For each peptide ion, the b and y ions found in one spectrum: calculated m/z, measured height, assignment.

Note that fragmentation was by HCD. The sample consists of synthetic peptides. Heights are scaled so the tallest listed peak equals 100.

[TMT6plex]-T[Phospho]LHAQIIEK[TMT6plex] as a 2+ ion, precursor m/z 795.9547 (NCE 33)
376.276 100 y1
411.184 59 b1
505.318 50 y2
524.268 15 b2
534.324 10 y7^2
590.866 16 y8^2
618.402 68 y3
731.486 51 y4
732.364 14 b4
859.545 62 y5
930.582 78 y6
973.507 17 b6
1067.641 58 y7
1180.725 36 y8

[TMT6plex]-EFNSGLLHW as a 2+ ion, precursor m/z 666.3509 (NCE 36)
205.097 8 y1
342.156 38 y2
359.213 9 b1
455.240 2 y3
506.281 7 b2
564.306 2 b8^2
620.324 9 b3
707.356 10 b4
764.378 77 b5
877.462 100 b6
973.489 6 y8
990.546 52 b7

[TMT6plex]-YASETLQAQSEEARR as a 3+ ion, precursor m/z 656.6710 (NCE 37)
175.119 49 y1
201.632 25 y3^2
266.154 16 y4^2
330.675 3 y5^2
331.220 3 y2
374.191 8 y6^2
393.234 15 b1
402.257 8 y3
438.220 7 y7^2
464.271 15 b2
473.739 11 y8^2
531.300 5 y4
537.768 11 y9^2
551.303 16 b3
594.310 8 y10^2
644.834 22 y11^2
660.342 5 y5
680.345 66 b4
709.355 3 y12^2
747.374 16 y6
752.871 11 y13^2
781.393 100 b5
788.390 27 y14^2
875.433 11 y7
894.477 41 b6
897.447 32 b14^2
946.470 15 y8
1022.536 18 b7
1074.529 5 y9
1093.573 10 b8
1187.613 1 y10
1437.706 1 b11
1566.749 3 b12

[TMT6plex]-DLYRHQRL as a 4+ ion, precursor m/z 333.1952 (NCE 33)
132.102 1 y1
277.164 6 y4^2
288.203 7 y2
291.500 2 y6^3
329.195 5 y7^3
345.197 100 b1
355.214 15 y5^2
389.226 10 b4^2
416.262 19 y3
436.746 38 y6^2
458.281 16 b2
493.288 4 y7^2
553.320 9 y4
621.345 5 b3

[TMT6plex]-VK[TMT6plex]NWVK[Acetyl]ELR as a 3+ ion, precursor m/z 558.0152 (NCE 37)
175.119 90 y1
288.203 100 y2
329.239 14 b1
343.752 10 b2^2
400.773 23 b3^2
417.246 3 y3
493.813 42 b4^2
543.347 58 b5^2
587.351 19 y4
628.400 67 b6^2
672.404 32 y8^2
686.420 17 y5
692.921 91 b7^2
749.463 26 b8^2
872.499 6 y6
986.542 10 y7
1085.687 4 b5

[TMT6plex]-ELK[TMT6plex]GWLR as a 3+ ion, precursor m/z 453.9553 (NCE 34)
175.119 94 y1
288.203 5 y2
359.213 12 b1
415.281 19 b3^2
443.792 58 b4^2
444.784 12 y5^2
472.297 8 b2
474.282 1 y3
501.327 33 y6^2
531.304 7 y4
536.831 100 b5^2
593.373 59 b6^2